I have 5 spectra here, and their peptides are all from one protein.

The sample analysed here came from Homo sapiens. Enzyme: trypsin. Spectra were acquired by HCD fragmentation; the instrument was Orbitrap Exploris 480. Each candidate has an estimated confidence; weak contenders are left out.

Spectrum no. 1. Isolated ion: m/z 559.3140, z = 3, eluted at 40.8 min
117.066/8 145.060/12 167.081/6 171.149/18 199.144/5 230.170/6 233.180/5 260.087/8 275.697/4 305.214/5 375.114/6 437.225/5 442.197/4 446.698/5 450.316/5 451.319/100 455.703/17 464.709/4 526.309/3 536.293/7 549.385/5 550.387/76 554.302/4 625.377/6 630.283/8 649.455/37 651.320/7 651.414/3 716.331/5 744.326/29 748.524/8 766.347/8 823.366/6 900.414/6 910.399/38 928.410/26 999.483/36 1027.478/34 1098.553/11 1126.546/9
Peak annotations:
117.066: a2
145.060: b2
171.149: int VV-CO
199.144: int VV
260.087: b3
275.697: y2^2
305.214: tag ion
375.114: b4
451.319: y1
455.703: b9-H2O^2
464.709: b9^2
550.387: y2
630.283: b6
649.455: y3
651.414: y9^2
716.331: a7
744.326: b7
748.524: y4
823.366: b8-H2O
900.414: a9
910.399: b9-H2O
928.410: b9
999.483: a10
1027.478: b10
1098.553: a11
1126.546: b11
Suggested sequence: SGDDVRNPSVVVK[+304.2071] 99%

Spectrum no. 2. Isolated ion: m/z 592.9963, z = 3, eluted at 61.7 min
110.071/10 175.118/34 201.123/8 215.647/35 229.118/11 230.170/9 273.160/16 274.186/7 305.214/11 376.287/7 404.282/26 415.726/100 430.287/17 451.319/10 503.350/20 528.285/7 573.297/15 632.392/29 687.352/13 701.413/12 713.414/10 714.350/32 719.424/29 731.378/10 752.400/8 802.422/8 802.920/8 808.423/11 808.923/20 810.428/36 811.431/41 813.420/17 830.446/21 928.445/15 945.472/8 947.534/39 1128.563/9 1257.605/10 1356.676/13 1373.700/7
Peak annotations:
175.118: y1
201.123: int SL
215.647: y3^2
229.118: int VE
273.160: y4^2
274.186: y2
305.214: tag ion
376.287: a1
404.282: b1
415.726: y7^2
430.287: y3
503.350: b2
528.285: y4-NH3
573.297: y10^2
632.392: b3
687.352: y12^2
701.413: b4-H2O
714.350: y6-NH3
719.424: b4
731.378: y6
752.400: b11^2
813.420: y7-NH3
830.446: y7
928.445: y8-NH3
945.472: y8
947.534: b6
1128.563: y10-NH3
1257.605: y11-NH3
1356.676: y12-NH3
1373.700: y12
Suggested sequence: [+304.2071]-VVESLDVGQ[+0.9840]DRVR 98%

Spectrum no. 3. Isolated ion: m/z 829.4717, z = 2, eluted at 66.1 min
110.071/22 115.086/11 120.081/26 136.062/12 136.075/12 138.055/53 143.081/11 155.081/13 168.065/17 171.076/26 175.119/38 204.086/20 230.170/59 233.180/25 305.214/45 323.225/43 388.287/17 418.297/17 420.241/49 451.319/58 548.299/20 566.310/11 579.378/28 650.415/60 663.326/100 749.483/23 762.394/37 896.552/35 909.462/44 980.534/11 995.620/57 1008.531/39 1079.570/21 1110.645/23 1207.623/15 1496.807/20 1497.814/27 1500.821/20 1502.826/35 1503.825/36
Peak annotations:
120.081: imm F
305.214: tag ion
420.241: b1
451.319: y1
548.299: b2
579.378: y2
650.415: y3
663.326: b3
749.483: y4
762.394: b4
896.552: y5
909.462: b5
980.534: a6
995.620: y6
1008.531: b6
1079.570: b7
1110.645: y7
1207.623: b8
Suggested sequence: [+304.2071]-DQN[+0.9840]VFVAQK[+304.2071] 99%

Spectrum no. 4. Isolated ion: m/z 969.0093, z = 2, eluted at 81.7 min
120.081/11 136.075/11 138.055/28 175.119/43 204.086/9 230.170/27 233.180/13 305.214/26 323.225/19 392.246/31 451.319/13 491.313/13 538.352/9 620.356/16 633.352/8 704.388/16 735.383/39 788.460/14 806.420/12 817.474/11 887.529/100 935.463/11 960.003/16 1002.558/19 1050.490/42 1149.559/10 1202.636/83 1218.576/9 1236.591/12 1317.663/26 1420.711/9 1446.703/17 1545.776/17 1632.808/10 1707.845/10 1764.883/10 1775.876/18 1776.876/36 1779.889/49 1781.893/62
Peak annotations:
175.119: y1
305.214: tag ion
392.246: b1
491.313: b2
620.356: b3
735.383: b4
788.460: y7
806.420: b5
887.529: y8
935.463: b6
960.003: precursor-H2O^2
1002.558: y9
1050.490: b7
1149.559: b8
1202.636: y11
1218.576: b9-H2O
1236.591: b9
1317.663: y12
1420.711: b11
1446.703: y13
1545.776: y14
Suggested sequence: [+304.2071]-SVEDAQ[+0.9840]DVSLALTQR 99%

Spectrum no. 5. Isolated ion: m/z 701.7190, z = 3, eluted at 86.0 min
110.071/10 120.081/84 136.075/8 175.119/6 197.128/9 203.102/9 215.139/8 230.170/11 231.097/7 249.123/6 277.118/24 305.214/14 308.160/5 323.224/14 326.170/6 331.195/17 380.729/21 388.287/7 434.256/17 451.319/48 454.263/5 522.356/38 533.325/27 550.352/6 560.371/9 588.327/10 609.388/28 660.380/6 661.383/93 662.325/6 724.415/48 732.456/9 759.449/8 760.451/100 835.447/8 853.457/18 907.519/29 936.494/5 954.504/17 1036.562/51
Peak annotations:
120.081: imm F
197.128: int IT-H2O
203.102: int TE-CO
215.139: int IT
231.097: int TE
249.123: int FE-CO
277.118: int FE
305.214: tag ion
434.256: b1
451.319: y1
522.356: y2
533.325: b2
609.388: y3
661.383: b3
724.415: y4
732.456: a4
760.451: b4
835.447: y12^2
853.457: y5
907.519: b5
936.494: y6-H2O
954.504: y6
1036.562: b6
Suggested sequence: [+304.2071]-EVQVFEITEN[+0.9840]SAK[+304.2071] 99%

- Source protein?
  Collagen alpha-3(VI) chain (COL6A3, P12111).